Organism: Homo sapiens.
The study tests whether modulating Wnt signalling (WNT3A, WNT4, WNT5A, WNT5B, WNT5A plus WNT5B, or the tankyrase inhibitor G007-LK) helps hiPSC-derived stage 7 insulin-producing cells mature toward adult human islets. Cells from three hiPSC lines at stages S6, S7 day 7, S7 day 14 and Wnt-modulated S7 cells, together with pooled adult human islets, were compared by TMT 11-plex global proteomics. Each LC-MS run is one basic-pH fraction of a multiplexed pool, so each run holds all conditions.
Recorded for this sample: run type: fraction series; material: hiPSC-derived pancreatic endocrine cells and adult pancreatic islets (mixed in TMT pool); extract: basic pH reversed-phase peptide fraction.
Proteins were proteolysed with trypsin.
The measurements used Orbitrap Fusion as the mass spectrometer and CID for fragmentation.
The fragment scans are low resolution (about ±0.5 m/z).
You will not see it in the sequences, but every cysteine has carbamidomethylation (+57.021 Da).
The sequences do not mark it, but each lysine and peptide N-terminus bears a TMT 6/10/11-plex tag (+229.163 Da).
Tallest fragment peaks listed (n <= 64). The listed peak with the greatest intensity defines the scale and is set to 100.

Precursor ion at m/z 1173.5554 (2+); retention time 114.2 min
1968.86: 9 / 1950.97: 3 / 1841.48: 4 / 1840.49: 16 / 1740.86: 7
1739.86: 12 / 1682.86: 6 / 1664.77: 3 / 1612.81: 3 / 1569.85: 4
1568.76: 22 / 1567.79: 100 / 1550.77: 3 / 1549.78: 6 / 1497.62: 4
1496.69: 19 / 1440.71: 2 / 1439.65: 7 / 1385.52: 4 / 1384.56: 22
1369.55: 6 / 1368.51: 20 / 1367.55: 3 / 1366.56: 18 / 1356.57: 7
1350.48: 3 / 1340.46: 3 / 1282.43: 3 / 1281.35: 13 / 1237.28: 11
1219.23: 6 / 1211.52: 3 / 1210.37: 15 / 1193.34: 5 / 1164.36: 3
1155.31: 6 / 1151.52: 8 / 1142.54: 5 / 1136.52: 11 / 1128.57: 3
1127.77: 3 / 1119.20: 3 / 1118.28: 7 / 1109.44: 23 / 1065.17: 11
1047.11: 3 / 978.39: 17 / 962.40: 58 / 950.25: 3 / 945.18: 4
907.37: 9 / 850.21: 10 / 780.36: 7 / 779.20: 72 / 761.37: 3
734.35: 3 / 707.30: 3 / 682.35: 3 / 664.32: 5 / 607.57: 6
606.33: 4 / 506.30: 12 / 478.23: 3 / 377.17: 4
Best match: FETGDAGASATFPMQCSALR - 99%
PTMs: only the fixed ones | Molecular formula: C97[13C]4H157N26[15N]O33S2 | Matched intensity: 86% | Cleavages seen: 14 of 19 | Neutral mass: 2345.096 Da | Specificity: one end was not made by the enzyme | Residues whose order the peaks leave open: P13-M14, C16-R20
Fragment annotation: b1 (377.17) | a2 (478.23) | b2 (506.30) | y5 (606.33) | b4 (664.32) | y6 (734.35) | b5-H2O (761.37) | b5 (779.20) | b5 iso1 (780.36) | b6 (850.21) | b7 (907.37) | y8 (962.40) | b8 (978.39) | b9 (1065.17) | y9 (1109.44) | b10 (1136.52) | y10-NH3 (1193.34) | y10 (1210.37) | y10 iso1 (1211.52) | b11 (1237.28) | y11 (1281.35) | y11 iso1 (1282.43) | y12-H2O (1350.48) | a12 (1356.57) | b12-H2O (1366.56) | b12-H2O iso1 (1367.55) | y12 (1368.51) | y12 iso1 (1369.55) | b12 (1384.56) | b12 iso1 (1385.52) | y13 (1439.65) | y13 iso1 (1440.71) | y14 (1496.69) | y14 iso1 (1497.62) | y15-H2O (1549.78) | y15 (1567.79) | y15 iso1 (1568.76) | b14 (1612.81) | y16-H2O (1664.77) | y16 (1682.86) | y17 (1739.86) | y18 (1840.49) | y18 iso1 (1841.48)